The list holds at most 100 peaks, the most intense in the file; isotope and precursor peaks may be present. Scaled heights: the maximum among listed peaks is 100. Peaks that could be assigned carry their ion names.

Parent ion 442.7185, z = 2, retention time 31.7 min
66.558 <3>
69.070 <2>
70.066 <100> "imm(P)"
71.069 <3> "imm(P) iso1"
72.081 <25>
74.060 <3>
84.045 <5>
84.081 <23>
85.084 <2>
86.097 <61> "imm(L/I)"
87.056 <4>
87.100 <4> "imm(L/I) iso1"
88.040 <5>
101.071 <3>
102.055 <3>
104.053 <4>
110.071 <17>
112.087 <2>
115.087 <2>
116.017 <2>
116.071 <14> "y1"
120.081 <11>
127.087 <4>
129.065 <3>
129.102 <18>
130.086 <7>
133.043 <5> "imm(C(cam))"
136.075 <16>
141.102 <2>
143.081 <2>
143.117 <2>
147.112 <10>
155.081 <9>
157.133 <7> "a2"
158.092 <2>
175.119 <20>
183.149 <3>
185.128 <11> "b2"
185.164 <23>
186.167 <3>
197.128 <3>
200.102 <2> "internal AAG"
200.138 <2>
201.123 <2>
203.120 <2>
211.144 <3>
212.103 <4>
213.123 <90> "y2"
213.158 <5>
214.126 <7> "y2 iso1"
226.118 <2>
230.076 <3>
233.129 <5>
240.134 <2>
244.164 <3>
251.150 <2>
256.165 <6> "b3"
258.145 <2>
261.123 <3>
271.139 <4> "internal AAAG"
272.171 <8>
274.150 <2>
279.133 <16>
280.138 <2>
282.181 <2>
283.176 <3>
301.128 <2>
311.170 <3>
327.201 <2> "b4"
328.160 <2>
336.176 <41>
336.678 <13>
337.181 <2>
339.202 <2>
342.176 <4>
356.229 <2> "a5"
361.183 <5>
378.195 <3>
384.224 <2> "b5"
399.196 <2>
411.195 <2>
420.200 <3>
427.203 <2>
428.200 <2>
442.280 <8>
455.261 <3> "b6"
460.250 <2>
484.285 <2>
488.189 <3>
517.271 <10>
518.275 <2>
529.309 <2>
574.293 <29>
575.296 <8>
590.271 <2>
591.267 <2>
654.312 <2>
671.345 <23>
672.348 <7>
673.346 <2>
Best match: IAAAGAGC[Carbamidomethyl]PP
Conf.: very high
Alternatives: none in contention
PTMs: carbamidomethylation on C8
Elemental formula: C37H61N11O12S
Error: +0.3 ppm
Bonds covered: 7 of 9
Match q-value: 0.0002
From protein: Monoglyceride lipase (Mgll, O35678)
Position in protein: 294-303
Organism: Mus musculus
Measured neutral mass: 883.422 Da

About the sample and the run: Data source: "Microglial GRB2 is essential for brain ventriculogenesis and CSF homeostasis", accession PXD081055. Biological source: Mus musculus. The sample: material: whole brain; genotype: wild type (Grb2 fl/fl control). Peptides were generated by digestion with trypsin. Measured on Q Exactive Plus (HCD).